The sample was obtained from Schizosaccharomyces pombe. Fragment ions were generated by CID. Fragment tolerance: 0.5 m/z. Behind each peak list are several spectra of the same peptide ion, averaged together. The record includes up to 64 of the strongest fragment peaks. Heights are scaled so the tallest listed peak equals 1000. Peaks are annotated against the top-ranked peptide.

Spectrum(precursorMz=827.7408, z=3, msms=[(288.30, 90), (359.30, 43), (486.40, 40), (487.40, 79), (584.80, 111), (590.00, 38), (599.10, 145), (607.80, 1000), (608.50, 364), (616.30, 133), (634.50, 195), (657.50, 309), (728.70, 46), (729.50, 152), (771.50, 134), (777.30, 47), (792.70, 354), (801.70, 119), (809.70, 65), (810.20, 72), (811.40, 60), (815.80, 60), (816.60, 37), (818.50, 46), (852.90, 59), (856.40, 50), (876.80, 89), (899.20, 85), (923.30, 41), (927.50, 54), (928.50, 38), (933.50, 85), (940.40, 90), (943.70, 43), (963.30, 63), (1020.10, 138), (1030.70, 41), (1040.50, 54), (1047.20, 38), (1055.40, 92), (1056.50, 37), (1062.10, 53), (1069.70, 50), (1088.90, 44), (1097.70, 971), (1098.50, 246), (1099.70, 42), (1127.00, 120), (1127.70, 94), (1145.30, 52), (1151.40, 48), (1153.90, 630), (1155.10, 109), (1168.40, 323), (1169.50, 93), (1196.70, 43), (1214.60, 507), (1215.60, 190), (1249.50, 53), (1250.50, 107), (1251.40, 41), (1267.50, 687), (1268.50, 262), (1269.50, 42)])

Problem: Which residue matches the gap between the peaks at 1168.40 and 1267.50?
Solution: The two peaks differ by 99.10; this matches valine (V), residue mass 99.07.

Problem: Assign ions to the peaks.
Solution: y11 2+ = 607.80, b20 2+ = 1097.70, b11 = 1267.50, b21 2+ = 1153.90, y11 = 1214.60, b10 = 1168.40, y12 2+ = 657.50, b11 M+1 = 1268.50, b11 2+ = 634.50, y11 M+1 = 1215.60, y6 = 729.50, y14 2+ = 771.50, y5 = 616.30, b10 2+ = 584.80, b11-NH3 = 1250.50, b10 M+1 = 1169.50, b9 = 1055.40, b8 = 940.40, y2 = 288.30, b16 2+ = 876.80, b17 2+ = 933.50, y4 = 487.40, y15 2+ = 852.90, b19 2+ = 1062.10, b11-H2O = 1249.50, b10-NH3 = 1151.40, b7 = 777.30, b15-H2O 2+ = 818.50, y3 = 359.30, b11-NH3 M+1 = 1251.40, b8-NH3 = 923.30, b9 M+1 = 1056.50

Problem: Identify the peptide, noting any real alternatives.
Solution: GLNNC[Carbamidomethyl]FAYDIVPSSDVIEQALR, very strong

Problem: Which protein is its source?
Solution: Cytochrome c oxidase subunit 6, mitochondrial (cox6, Q9UTF6), residues 67 to 88.